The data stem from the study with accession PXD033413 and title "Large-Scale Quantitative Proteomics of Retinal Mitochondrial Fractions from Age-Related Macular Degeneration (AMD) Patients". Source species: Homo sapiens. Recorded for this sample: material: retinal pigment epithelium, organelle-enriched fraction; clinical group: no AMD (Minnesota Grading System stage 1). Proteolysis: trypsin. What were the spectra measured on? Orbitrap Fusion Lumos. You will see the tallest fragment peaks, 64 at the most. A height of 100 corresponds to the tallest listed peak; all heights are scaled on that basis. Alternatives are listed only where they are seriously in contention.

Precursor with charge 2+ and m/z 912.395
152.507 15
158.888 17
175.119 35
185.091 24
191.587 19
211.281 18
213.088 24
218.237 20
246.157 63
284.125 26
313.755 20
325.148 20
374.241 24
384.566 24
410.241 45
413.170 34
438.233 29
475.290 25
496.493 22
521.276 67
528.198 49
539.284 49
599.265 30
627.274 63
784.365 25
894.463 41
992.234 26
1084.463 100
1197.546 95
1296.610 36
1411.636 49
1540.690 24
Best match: DPAEDVINTQC(+57.02)GYDAR (0.99)
Elemental formula: C74H114N22O30S
Monoisotopic mass: 1822.7792 Da
Intensity explained: 56%
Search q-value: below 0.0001
Protein's organism: Homo sapiens
Ion assignments: 175.119 is y1 | 185.091 is a2 | 213.088 is b2 | 246.157 is y2 | 284.125 is b3 | 413.170 is b4 | 528.198 is b5 | 599.265 is y10^2+ | 627.274 is b6 | 1084.463 is y9 | 1197.546 is y10 | 1296.610 is y11 | 1411.636 is y12 | 1540.690 is y13